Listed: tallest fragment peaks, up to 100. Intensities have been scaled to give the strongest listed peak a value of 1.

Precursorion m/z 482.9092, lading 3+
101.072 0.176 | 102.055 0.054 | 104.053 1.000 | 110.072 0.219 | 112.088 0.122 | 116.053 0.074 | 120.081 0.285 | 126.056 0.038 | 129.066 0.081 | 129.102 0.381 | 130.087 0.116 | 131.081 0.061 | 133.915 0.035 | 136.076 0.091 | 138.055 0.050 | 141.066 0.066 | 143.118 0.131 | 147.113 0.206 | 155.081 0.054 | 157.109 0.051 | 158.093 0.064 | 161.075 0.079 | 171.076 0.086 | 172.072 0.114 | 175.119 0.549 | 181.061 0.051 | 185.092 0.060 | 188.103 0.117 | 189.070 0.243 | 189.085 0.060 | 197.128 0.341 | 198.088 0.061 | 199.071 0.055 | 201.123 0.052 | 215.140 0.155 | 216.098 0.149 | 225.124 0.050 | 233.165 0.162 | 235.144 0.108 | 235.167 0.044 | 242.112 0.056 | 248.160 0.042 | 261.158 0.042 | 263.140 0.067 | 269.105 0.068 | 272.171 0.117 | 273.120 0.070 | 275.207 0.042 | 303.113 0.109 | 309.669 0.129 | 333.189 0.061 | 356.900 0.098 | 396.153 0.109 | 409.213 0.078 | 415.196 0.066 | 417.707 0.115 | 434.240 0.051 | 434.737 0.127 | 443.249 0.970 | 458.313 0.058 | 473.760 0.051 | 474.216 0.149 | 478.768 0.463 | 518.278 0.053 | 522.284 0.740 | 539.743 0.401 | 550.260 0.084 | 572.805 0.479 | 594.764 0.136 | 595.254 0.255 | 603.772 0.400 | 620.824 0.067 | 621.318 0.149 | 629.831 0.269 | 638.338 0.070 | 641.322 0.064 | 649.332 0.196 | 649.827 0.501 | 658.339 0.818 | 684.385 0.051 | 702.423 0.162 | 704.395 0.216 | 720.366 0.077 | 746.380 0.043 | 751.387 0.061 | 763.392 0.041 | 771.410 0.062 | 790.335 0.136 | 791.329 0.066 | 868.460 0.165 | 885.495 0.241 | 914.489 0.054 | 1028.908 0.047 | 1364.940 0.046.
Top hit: MGNTSAPSSSVRPR
Assignment confidence: confident
Modifications: none
Chemical formula: C57H99N21O21S
Calculated mass: 1445.7045 Da
Matched intensity: 54%
Cleavages seen: 8 of 13
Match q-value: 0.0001
Measured neutral mass: 1445.706 Da
Residues whose order the peaks leave open: P7-R12
Fragment ions: 175.119 [y1+], 272.171 [y2+], 885.495 [y8+], 443.249 [y8++], 478.768 [y9++], 522.284 [y10++], 572.805 [y11++], 629.831 [y12++], 658.339 [y13++], 189.070 [b2+], 303.113 [b3+], 157.109 [y1-H2O+], 158.093 [y1-NH3+], 684.385 [y6-NH3+], 771.410 [y7-NH3+], 868.460 [y8-NH3+], 434.240 [y8-H2O++], 434.737 [y8-NH3++], 620.824 [y12-H2O++], 621.318 [y12-NH3++], 649.332 [y13-H2O++], 649.827 [y13-NH3++], 161.075 [a2+], 172.072 [internal-GN], 185.092 [internal-PS], 188.103 [internal-NT-CO], 198.088 [internal-NT-H2O], 216.098 [internal-NT], 273.120 [internal-GNT], 104.053 [imm(M)], 112.088 [imm(R-NH3)]

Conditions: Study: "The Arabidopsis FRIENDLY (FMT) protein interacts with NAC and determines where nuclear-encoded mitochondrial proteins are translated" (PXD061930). This sample is of Arabidopsis thaliana origin. Conditions of this sample: material: seedlings; time: 8 days growth, 6 h biotin labelling; medium: liquid medium; extract: streptavidin-purified biotinylated proteins, on-bead trypsin digest. Peptides were generated by digestion with trypsin. What were the spectra measured on? Q Exactive Plus.